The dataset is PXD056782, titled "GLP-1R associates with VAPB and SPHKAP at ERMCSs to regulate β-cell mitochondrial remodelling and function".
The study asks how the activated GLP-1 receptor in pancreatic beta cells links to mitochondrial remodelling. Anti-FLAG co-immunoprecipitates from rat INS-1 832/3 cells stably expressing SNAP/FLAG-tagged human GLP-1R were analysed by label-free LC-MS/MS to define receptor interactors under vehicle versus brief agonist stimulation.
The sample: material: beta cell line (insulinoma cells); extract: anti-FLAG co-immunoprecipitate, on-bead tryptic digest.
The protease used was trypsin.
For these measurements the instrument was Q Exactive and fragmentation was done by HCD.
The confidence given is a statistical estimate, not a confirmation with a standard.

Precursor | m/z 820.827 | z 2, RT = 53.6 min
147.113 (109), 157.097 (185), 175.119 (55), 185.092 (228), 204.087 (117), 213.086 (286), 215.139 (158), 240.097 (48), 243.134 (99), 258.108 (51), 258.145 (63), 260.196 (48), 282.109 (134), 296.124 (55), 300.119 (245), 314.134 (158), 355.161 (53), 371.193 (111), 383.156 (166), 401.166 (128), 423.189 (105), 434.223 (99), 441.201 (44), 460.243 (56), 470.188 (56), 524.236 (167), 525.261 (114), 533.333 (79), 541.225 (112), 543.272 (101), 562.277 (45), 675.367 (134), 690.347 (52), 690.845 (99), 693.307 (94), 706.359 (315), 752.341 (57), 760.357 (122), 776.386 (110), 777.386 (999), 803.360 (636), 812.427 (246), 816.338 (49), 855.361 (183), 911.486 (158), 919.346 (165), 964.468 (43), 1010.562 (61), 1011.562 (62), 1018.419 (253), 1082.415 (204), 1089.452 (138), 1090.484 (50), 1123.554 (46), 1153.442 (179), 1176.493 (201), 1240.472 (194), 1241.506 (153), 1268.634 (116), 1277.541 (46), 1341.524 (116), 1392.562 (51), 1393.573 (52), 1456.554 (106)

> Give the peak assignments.
ion	m/z
y1 +K	147.113
y3 +M(ox)E	423.189
y4 +T	524.236
y6 +YE	816.338
y7 +C	919.346
y8 +Y	1082.415
y9 +A	1153.442
y10 +S	1240.472
y11 +T	1341.524
y12 +D	1456.554
b2 +SP	185.092
b3 +D	300.119
b4 +T	401.166
y2-H2O	258.145
y6-CH4SO	752.341
y8-CH4SO	1018.419
y9-CH4SO	1089.452
y12-CH4SO	1392.562
b3-H2O	282.109
b4-H2O	383.156
b5-H2O	470.188
b6-H2O	541.225
a2	157.097
int(PDT-H2O)	296.124
int(PDT)	314.134
y12-CH4SO iso1	1393.573

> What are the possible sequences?
* SPDTSAYCYETM(ox)EK (confidence 99%)